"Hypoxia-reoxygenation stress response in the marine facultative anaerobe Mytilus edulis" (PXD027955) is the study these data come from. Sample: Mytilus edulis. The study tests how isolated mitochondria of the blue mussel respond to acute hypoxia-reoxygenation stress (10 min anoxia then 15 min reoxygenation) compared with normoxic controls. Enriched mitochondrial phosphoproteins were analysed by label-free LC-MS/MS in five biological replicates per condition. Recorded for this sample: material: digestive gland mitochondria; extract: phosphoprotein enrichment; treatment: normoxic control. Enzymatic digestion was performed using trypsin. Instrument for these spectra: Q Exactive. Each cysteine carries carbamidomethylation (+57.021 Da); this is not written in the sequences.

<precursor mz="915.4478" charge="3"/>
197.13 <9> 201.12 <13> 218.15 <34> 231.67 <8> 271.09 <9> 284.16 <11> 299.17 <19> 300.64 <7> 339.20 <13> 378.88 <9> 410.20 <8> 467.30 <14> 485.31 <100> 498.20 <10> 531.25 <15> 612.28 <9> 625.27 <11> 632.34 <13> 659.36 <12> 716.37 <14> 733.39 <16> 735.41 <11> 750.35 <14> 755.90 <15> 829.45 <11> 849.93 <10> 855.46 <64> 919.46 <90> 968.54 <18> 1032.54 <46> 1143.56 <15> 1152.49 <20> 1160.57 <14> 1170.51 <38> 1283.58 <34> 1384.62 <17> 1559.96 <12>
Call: GLQVVEHCCSITSLQLGETM(ox)PGIAK
ID confidence: high, 90%
Formula: C115H194N32O39S3 | Precursor error: -4.6 ppm | Bonds covered: 10 of 24 | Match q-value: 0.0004 | Precursor neutral mass: 2743.322 Da | Stretches of unproven order: G1-Q3, V4-S10, S13-Q15, G17-E18, P21-I23, A24-K25
Fragment annotation: y2 +AK 218.15, y5 +PGI 485.31, y6 +M(ox) 632.34, y7 +T 733.39, y9 +GE 919.46, y10 +L 1032.54, b3 +GLQ 299.17, b10 1170.51, b11 +I 1283.58, b12 +T 1384.62, y2-NH3 201.12, y7-NH3 716.37, y10-CH4SO 968.54, y11-NH3 1143.56, b10-H2O 1152.49, PGIA internal 339.20